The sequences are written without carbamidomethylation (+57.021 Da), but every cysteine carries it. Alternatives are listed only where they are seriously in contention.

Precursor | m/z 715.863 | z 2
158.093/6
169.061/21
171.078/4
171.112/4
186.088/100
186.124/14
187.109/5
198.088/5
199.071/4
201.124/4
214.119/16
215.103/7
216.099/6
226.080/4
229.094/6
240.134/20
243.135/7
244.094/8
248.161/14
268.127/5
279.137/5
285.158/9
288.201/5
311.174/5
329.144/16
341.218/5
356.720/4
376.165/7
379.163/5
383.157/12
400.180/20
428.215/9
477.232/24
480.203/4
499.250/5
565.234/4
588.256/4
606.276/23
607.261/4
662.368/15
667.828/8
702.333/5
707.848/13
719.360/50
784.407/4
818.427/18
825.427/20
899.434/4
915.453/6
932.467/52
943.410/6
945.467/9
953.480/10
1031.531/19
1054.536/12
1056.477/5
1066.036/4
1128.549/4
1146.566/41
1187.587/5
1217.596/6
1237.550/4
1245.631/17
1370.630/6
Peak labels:
  248.161 y2 +TK
  477.232 y4 +ND
  606.276 y5 +E
  719.360 y6 +L
  818.427 y7 +V
  932.467 y8 +N
  1031.531 y9 +V
  1146.566 y10 +D
  1245.631 y11 +V
  186.088 b2 +AN
  285.158 b3 +V
  400.180 b4 +D
  499.250 b5 +V
  588.256 y5-H2O
  702.333 y6-NH3
  915.453 y8-NH3
  1128.549 y10-H2O
  169.061 b2-NH3
  268.127 b3-NH3
  383.157 b4-NH3
  158.093 a2
  186.124 internal NV-CO
  187.109 internal VD-CO
  214.119 internal NV
  215.103 internal VD
  216.099 internal EN-CO
  243.135 internal LE
  244.094 internal EN
  329.144 internal NVD
  428.215 internal NVDV
Shortlist:
1. ANVDVNVLENDTK	very strong
Formula: C59H99N17O24
Theoretical neutral mass: 1429.7049 Da
Share of listed intensity explained: 70%
Cleavages seen: 9 of 12
Order not shown by the fragments: A1-N2, N10-D11, T12-K13

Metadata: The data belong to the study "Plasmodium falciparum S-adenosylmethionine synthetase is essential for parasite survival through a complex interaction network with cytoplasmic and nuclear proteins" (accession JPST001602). Conditions of this sample: organism: Plasmodium falciparum; strain: NF54; extract: streptavidin pull-down of biotinylated proteins; method: nanoLC-MS/MS Orbitrap Exploris 480 DDA positive mode. Proteolysis was carried out with trypsin. Spectra were acquired by HCD fragmentation.